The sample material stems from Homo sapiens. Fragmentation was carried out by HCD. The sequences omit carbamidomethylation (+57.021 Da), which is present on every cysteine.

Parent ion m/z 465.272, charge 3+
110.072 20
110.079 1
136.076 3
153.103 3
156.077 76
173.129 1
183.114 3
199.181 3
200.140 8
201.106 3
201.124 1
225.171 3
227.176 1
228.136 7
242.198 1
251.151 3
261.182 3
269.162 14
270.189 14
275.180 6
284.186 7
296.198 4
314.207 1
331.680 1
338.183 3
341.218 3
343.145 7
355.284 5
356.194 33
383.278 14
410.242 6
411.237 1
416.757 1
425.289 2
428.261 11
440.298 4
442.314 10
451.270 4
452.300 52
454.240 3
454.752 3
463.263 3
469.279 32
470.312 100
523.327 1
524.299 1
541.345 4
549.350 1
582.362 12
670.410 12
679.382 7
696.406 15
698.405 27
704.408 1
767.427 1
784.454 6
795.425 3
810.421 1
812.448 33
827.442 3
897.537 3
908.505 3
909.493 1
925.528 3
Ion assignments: imm(H) at 110.072, y1 at 156.077, internal-LS-28 at 173.129, internal-LS-18 at 183.114, internal-LL-28 at 199.181, internal-NL-28 at 200.140, internal-LS at 201.124, internal-LL at 227.176, internal-NL at 228.136, a2 at 242.198, y2-18 at 251.151, y2 at 269.162, b5-18^2 at 275.180, b5^2 at 284.186, internal-LLS-18 at 296.198, internal-LLS at 314.207, y3-18 at 338.183, internal-NLL at 341.218, internal-PMN at 343.145, a3 at 355.284, y3 at 356.194, b3 at 383.278, a4 at 442.314, y4-18 at 451.270, b4-18 at 452.300, y8-17^2 at 454.240, b8-17^2 at 454.752, y4 at 469.279, b4 at 470.312, b5-18 at 549.350, y5 at 582.362, a6 at 670.410, y6-17 at 679.382, y6 at 696.406, b6 at 698.405, a7 at 784.454, b7-17 at 795.425, y7-17 at 810.421, b7 at 812.448, y7 at 827.442, a8 at 897.537, b8-17 at 908.505, b8 at 925.528
Top hit: RLLSPMNLLSLH
How sure: very strong
Explained intensity: 89%; Bond coverage: 9 of 11; Protein match: Sphingosine kinase 1 (SPHK1, Q9NYA1); Position in protein: 145-156; Taxon: Homo sapiens; Precursor neutral mass: 1392.794 Da; Stretches of unproven order: R1-L3